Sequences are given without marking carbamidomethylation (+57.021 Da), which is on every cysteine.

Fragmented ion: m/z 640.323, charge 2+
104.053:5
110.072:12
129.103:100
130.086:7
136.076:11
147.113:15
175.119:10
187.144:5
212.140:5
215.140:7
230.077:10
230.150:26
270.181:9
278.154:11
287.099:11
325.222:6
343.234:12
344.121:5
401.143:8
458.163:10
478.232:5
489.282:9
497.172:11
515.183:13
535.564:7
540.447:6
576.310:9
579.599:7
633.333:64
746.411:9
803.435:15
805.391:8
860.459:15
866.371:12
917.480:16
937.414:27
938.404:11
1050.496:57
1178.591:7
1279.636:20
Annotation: y1 +K (147.113); y2 +M (278.154); y4 +AE (478.232); y7 +EQM (866.371); y8 +A (937.414); y9 +L (1050.496); y10 +K (1178.591); b2 +TK (230.150); b3 +L (343.234); y1-H2O (129.103); y1-NH3 (130.086); b2-H2O (212.140); b3-H2O (325.222); prec (1279.636); immonium M (104.053)
Best match: TKLAEQMAEMK 99%
Mods: none | Calculated monoisotopic mass: 1278.6312 Da | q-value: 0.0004 | Protein: Microtubule-associated protein (Tb11.01.3805, Q382Y3) | Residues: 81-91 | Order taken from the database: E5-M7, A8-E9

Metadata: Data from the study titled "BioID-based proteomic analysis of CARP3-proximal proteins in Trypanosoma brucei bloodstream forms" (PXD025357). Sample species: Trypanosoma brucei. Sample details: material: cells; time: bloodstream form. The proteins had been digested by trypsin. Measurements were performed with Q Exactive as the instrument. Note that fragments of known charge are reported as if singly charged.